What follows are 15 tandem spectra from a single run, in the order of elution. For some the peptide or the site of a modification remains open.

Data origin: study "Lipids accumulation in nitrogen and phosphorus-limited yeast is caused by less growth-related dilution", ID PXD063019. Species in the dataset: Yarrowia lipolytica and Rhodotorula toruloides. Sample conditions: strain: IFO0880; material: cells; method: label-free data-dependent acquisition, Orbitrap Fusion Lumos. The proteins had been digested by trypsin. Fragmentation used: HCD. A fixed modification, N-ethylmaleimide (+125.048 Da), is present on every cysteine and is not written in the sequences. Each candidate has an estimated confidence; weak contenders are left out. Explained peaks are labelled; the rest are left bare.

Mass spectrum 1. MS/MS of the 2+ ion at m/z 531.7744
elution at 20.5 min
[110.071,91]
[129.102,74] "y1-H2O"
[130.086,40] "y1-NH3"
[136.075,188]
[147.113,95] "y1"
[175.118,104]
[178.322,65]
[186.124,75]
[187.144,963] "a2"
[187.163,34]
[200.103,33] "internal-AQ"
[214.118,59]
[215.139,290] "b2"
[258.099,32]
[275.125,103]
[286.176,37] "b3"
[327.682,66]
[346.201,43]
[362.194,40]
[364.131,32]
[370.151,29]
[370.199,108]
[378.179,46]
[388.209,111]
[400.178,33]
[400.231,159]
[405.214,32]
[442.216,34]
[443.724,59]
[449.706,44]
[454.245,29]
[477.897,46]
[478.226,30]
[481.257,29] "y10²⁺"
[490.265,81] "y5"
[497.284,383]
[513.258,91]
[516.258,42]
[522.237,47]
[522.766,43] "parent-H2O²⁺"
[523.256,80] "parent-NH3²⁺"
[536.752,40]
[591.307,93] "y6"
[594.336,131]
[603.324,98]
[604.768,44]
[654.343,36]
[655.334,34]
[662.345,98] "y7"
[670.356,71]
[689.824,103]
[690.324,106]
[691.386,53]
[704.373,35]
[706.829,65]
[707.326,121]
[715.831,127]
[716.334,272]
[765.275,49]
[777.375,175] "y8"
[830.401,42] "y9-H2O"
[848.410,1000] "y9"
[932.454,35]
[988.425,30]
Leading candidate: TIADATGSAQK
Reliability: confident, 99%
Elemental formula: C43H75N13O18
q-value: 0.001
Measured neutral mass: 1061.534 Da
Order not fixed by the main ion series: G7-Q10

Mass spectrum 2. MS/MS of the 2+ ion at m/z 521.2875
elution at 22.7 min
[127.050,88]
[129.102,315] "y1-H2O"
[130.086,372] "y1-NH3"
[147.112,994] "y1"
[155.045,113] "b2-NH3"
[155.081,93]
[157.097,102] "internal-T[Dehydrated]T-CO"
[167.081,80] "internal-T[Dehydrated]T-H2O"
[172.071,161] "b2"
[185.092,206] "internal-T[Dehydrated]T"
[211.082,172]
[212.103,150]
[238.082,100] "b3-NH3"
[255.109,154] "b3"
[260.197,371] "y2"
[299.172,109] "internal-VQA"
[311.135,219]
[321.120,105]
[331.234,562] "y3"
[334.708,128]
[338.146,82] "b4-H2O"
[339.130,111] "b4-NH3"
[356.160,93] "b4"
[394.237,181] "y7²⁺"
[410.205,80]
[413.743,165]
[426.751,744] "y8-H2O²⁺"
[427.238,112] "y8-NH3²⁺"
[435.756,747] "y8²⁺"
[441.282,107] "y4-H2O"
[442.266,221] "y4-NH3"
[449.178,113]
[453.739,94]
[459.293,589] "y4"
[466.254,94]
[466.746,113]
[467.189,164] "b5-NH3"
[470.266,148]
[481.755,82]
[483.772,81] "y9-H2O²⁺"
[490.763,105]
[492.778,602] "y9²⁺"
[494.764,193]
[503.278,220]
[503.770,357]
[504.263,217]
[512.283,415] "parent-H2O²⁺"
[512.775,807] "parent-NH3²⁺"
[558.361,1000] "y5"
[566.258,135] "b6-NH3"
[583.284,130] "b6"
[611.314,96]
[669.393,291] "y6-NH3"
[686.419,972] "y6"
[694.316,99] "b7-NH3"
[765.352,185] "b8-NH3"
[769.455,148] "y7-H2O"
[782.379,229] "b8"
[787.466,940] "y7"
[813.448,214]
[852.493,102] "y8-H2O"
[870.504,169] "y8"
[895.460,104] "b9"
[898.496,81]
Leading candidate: GNT[Dehydrated]TQVQAIK
Reliability: fairly confident, 85%
Other possibilities: another sequence or form, doubtful, 15%
Elemental formula: C44H76N14O15
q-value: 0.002
Measured neutral mass: 1040.560 Da
Order not fixed by the main ion series: none

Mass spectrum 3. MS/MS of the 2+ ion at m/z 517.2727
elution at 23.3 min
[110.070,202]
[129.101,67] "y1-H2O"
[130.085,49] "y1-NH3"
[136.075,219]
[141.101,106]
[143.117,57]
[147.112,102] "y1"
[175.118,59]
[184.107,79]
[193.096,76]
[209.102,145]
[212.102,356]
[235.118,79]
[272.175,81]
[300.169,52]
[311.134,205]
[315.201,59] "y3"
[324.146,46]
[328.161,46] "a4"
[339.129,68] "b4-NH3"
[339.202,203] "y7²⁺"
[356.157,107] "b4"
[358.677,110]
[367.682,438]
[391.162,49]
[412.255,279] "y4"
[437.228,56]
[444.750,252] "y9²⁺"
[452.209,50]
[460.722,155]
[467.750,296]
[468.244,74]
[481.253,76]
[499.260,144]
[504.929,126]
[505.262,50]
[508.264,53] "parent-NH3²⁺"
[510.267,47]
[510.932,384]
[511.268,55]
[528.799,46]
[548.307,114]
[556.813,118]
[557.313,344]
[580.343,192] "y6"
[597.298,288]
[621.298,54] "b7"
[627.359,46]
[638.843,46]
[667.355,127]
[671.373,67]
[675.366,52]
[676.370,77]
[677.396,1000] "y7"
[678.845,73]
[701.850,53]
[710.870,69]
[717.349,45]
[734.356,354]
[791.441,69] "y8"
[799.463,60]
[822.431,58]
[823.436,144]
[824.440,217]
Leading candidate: SGPNPPAPPAK picked at isotope +1
Reliability: fairly confident, 90%
Elemental formula: C46H73N13O14
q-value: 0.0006
Measured neutral mass: 1032.531 Da (M+1 peak)
Order not fixed by the main ion series: S1-G2, P6-A7, P9-A10

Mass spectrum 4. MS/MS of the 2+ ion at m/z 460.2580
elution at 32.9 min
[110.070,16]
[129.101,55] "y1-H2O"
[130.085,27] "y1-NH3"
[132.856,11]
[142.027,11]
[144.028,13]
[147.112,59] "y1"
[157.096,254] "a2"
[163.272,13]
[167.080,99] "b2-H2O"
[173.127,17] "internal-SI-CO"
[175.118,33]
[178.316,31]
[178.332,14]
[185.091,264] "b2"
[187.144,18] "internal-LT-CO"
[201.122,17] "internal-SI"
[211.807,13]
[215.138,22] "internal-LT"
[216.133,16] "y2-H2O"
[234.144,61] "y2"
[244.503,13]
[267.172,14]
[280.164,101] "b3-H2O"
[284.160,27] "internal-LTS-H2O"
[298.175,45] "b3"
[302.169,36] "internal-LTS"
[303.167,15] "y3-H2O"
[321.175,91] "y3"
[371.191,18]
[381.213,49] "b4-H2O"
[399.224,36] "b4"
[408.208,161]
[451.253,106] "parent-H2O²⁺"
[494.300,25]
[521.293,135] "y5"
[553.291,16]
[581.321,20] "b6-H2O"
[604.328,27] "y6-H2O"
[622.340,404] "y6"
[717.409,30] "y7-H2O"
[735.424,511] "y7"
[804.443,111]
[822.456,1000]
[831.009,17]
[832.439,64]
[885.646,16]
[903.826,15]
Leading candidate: AP[Oxidation]LTSISSK
Reliability: leaning, 70%
Other possibilities: another sequence or form, doubtful, 30%
Measured neutral mass: 918.501 Da

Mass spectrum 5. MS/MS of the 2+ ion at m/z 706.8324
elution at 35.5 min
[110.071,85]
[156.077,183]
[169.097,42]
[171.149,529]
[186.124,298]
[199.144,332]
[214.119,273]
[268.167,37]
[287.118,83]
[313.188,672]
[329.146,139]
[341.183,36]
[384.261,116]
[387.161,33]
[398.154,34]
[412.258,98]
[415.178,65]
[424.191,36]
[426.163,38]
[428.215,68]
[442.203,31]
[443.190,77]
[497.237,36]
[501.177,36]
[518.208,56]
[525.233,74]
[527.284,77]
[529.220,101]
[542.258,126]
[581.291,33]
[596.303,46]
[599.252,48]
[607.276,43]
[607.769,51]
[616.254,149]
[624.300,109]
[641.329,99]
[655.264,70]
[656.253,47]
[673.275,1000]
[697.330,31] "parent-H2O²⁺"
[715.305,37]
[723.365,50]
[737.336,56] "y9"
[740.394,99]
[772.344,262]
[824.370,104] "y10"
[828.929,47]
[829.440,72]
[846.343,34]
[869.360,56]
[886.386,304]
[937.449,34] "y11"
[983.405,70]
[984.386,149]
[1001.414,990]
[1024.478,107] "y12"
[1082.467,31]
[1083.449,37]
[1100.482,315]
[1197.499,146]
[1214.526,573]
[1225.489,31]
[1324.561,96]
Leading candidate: SGSGVSLSGYGGGGGGR picked at isotope +1
Reliability: leaning, 65%
Other possibilities: another sequence or form, doubtful, 35%
Measured neutral mass: 1411.650 Da (M+1 peak)

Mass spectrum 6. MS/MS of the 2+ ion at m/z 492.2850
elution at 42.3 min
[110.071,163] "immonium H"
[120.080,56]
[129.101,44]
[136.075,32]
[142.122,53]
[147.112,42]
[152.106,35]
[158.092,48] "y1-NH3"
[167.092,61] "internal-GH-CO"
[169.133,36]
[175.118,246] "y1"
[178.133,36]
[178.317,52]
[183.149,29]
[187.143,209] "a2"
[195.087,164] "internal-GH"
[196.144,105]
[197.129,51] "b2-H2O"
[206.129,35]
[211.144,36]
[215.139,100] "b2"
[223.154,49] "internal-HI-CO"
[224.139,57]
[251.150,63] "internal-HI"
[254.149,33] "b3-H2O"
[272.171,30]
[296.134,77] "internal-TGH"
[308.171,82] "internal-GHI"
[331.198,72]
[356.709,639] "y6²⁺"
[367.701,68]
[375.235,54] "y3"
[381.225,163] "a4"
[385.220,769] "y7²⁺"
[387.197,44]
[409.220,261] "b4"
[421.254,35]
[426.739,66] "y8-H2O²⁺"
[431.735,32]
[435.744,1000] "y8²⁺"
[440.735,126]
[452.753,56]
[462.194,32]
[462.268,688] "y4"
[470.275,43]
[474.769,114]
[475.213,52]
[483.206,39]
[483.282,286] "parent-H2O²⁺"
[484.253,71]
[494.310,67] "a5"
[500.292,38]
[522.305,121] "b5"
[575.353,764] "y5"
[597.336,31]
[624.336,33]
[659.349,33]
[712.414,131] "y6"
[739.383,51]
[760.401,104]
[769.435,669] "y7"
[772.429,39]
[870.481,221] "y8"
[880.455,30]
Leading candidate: LTGHISTVR
Reliability: confident, 99%
Elemental formula: C42H74N14O13
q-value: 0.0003
Measured neutral mass: 982.555 Da
Order not fixed by the main ion series: T7-V8

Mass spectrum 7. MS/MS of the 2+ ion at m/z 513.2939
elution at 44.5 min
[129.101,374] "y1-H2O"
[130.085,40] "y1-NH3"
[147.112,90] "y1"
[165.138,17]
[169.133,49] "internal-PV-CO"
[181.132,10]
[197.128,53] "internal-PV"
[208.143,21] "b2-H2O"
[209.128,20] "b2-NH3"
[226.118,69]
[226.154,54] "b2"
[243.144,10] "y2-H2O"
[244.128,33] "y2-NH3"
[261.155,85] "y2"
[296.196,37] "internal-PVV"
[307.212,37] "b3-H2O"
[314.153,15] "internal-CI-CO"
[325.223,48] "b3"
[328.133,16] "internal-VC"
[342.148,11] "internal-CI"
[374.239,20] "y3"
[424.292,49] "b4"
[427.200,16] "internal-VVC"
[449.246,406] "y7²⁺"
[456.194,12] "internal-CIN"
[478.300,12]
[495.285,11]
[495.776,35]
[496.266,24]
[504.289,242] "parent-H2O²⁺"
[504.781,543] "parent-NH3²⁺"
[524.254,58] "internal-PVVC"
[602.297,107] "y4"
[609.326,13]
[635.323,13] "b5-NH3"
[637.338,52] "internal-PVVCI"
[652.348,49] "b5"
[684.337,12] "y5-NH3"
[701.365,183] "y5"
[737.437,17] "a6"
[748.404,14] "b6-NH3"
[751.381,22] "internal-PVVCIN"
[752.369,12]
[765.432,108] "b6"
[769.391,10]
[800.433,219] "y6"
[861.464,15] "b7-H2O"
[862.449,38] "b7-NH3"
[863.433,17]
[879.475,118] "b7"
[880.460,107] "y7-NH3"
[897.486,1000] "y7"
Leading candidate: KPVVCINK
Reliability: confident, 99%
Elemental formula: C46H80N12O12S
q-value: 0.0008
Measured neutral mass: 1024.573 Da
Order not fixed by the main ion series: none

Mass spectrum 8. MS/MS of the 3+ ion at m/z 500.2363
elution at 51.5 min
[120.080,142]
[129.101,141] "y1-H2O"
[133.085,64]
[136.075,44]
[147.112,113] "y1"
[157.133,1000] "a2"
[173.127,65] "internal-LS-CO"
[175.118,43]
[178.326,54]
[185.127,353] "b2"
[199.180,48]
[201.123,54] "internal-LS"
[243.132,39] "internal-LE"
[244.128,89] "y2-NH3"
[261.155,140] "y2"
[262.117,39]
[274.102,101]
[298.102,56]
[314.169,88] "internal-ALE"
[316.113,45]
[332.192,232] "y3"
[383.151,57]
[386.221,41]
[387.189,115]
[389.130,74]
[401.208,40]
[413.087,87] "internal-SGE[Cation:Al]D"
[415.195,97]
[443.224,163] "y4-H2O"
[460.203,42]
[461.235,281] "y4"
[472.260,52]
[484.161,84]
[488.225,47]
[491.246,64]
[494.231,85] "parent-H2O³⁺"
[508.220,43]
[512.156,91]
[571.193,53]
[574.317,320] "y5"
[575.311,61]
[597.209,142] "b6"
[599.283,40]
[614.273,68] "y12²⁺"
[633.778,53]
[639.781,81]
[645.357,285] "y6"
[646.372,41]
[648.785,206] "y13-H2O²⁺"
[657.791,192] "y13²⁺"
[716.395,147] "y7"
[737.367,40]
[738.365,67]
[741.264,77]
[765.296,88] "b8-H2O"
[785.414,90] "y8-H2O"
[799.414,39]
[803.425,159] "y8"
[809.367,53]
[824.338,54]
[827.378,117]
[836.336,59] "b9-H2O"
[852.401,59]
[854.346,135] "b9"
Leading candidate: ALSGEDVSAALEANK and an aluminium ion in place of three protons (+23.958 Da), position not fixed by the fragments
Reliability: fairly confident, 90%
Measured neutral mass: 1497.687 Da

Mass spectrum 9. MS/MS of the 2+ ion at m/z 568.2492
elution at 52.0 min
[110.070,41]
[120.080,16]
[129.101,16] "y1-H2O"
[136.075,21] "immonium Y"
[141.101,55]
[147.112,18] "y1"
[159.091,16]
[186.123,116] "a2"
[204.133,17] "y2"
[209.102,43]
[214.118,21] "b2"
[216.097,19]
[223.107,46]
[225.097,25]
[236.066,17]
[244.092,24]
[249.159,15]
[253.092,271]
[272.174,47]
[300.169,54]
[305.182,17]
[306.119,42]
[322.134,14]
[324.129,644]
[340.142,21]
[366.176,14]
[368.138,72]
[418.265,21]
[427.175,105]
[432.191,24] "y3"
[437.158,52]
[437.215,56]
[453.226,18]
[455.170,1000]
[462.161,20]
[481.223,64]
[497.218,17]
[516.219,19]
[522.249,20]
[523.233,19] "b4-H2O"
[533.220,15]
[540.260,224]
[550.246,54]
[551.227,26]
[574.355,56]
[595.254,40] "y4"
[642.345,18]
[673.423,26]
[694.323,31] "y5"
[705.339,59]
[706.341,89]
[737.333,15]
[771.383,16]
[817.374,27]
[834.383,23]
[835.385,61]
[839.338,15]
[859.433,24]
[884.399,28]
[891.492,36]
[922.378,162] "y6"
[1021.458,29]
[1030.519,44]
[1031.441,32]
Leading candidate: NVCVYCGK
Reliability: fairly confident, 90%
Elemental formula: C49H74N12O15S2
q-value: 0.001
Measured neutral mass: 1134.484 Da
Order not fixed by the main ion series: N1-V2

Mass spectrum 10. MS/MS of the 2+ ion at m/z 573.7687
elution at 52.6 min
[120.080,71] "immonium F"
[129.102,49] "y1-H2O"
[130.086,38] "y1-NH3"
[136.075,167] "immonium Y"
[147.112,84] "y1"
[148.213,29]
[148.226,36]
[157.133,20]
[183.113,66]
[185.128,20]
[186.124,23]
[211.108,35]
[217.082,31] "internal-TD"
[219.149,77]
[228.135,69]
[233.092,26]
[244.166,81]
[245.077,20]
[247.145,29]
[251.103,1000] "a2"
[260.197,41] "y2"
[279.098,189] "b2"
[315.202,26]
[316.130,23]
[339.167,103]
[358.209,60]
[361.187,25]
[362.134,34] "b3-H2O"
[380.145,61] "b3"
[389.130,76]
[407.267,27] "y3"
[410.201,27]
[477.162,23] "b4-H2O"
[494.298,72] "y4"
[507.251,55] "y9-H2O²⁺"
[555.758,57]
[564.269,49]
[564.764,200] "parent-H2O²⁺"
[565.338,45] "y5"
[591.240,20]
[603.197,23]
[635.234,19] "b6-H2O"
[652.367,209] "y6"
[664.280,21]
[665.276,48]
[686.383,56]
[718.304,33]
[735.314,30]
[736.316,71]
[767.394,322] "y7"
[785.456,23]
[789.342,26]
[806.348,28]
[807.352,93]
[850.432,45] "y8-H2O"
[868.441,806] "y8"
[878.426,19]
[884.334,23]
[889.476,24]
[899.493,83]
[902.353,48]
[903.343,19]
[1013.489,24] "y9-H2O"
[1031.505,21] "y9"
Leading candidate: N[Deamidated]YTDSASFIK
Reliability: confident, 99%
Elemental formula: C51H75N11O19
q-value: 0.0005
Measured neutral mass: 1145.523 Da
Order not fixed by the main ion series: none

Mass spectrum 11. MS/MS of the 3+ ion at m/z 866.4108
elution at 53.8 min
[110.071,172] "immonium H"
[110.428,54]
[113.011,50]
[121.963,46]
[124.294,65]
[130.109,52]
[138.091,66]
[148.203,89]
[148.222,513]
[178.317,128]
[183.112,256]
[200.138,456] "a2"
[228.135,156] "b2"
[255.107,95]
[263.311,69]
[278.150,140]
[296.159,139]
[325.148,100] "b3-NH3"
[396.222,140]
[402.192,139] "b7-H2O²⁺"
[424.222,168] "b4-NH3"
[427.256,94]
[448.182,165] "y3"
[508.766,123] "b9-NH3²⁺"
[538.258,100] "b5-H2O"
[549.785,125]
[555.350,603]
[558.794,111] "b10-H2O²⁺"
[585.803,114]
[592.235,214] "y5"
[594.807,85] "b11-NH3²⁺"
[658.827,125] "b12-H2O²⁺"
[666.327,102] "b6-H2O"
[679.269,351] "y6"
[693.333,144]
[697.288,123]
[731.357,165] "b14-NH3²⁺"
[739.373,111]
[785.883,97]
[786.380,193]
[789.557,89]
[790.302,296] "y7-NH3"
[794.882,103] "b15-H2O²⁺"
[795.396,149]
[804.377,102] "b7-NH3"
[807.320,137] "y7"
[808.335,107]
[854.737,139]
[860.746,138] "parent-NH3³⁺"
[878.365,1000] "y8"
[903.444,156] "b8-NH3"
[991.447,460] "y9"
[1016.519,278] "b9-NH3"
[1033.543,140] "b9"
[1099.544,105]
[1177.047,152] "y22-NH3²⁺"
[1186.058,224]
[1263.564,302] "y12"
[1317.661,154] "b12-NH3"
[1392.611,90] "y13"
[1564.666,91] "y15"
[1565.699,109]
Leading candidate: QVNVDQHVLTAEGSQIAQSGSHEY
Reliability: fairly confident, 90%
Elemental formula: C109H169N33O41
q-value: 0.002
Measured neutral mass: 2596.211 Da
Order not fixed by the main ion series: Q1-V2, N3-L9, T10-A11, G13-Q15, G20-S21, H22-Y24

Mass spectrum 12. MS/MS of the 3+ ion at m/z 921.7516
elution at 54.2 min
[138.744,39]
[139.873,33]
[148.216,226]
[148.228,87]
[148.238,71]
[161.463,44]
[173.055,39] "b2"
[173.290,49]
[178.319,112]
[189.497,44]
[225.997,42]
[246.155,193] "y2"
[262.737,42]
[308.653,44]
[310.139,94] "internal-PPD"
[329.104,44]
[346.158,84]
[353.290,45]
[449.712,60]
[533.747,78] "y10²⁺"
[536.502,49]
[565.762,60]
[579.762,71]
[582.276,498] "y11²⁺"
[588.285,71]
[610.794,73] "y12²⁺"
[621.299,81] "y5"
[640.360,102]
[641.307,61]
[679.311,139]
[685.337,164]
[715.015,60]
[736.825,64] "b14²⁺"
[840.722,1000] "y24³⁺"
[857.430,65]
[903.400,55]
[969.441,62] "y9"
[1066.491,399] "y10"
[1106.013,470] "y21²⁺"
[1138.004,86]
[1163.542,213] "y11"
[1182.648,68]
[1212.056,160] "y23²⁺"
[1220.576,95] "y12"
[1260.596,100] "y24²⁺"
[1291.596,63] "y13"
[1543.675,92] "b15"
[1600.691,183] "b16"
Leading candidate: N[Deamidated]GAPPDPYGRDPYAAGPPGGYAPYDAR
Reliability: fairly confident, 85%
Other possibilities: another sequence or form, doubtful, 15%
Elemental formula: C124H171N33O40
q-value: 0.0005
Measured neutral mass: 2762.233 Da
Order not fixed by the main ion series: N1-G2, P5-D6, P7-A14, G19-A22, P23-D25, A26-R27

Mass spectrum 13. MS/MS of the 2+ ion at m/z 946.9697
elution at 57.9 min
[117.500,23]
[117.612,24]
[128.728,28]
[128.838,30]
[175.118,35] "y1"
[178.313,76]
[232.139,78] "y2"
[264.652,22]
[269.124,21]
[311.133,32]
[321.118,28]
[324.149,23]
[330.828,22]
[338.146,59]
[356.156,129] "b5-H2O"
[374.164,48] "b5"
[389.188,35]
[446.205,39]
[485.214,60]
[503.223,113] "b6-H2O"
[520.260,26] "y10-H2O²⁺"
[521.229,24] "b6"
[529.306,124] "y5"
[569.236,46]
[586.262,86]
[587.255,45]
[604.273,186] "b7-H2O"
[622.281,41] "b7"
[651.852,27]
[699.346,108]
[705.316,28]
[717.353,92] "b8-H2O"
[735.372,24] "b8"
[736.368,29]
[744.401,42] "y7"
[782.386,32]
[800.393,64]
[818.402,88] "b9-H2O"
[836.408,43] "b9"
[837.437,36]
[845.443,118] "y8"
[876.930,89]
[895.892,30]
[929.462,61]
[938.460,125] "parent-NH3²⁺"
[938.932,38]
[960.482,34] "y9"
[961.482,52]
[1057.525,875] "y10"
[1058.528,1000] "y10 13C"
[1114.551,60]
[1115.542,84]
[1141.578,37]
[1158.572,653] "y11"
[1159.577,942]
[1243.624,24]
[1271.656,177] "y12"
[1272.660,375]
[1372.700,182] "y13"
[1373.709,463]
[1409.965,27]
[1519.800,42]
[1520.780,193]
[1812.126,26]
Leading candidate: SAGGTFTITPDTTNPSLGR
Reliability: confident, 99%
Elemental formula: C80H129N23O30
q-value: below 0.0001
Measured neutral mass: 1891.925 Da
Order not fixed by the main ion series: S1-T5, T13-N14, P15-L17

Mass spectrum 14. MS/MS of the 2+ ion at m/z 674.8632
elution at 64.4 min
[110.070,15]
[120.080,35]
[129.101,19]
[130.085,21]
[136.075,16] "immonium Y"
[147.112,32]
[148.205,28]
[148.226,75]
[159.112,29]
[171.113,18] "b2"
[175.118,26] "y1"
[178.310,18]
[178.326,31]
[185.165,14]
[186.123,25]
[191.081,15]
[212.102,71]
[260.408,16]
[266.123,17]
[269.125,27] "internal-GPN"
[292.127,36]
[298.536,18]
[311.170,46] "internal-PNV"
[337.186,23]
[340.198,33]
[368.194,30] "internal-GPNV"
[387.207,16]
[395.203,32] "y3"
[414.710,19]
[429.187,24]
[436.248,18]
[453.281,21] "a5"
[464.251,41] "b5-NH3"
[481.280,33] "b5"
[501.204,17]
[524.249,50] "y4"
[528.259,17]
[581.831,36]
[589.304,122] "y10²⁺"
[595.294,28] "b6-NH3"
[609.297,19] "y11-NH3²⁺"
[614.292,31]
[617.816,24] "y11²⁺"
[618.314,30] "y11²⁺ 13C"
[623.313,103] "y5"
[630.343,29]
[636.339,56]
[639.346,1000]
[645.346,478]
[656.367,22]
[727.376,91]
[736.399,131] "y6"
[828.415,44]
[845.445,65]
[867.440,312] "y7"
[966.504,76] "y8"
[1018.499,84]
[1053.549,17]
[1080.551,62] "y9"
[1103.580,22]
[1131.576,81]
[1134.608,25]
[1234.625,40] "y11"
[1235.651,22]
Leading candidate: IGPNVMLVEGYR picked at isotope +1
Reliability: fairly confident, 90%
Elemental formula: C60H98N16O17S
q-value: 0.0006
Measured neutral mass: 1347.712 Da (M+1 peak)
Order not fixed by the main ion series: G10-Y11

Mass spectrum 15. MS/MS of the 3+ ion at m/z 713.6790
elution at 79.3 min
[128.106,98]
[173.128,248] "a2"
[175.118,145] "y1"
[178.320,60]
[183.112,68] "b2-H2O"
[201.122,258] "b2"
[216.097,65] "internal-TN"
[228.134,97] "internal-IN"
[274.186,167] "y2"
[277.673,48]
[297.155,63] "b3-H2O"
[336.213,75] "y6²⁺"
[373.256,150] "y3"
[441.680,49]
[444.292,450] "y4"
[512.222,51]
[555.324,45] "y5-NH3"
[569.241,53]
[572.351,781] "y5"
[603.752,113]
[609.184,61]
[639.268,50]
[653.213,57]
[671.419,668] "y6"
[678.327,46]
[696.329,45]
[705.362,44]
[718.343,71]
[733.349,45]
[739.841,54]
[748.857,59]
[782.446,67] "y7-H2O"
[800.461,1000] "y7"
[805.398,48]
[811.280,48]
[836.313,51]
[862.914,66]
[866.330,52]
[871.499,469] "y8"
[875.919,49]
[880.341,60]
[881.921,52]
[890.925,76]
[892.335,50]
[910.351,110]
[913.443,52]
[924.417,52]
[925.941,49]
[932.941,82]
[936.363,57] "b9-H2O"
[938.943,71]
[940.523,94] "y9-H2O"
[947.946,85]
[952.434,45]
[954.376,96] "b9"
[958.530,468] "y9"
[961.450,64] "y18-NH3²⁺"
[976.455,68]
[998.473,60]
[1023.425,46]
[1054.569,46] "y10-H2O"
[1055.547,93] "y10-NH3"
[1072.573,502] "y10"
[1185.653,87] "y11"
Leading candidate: VTNTDISAVINSAEVQAVVR + an iron(III) ion in place of three protons (+52.911 Da) (site open)
Reliability: fairly confident, 90%
Measured neutral mass: 2138.015 Da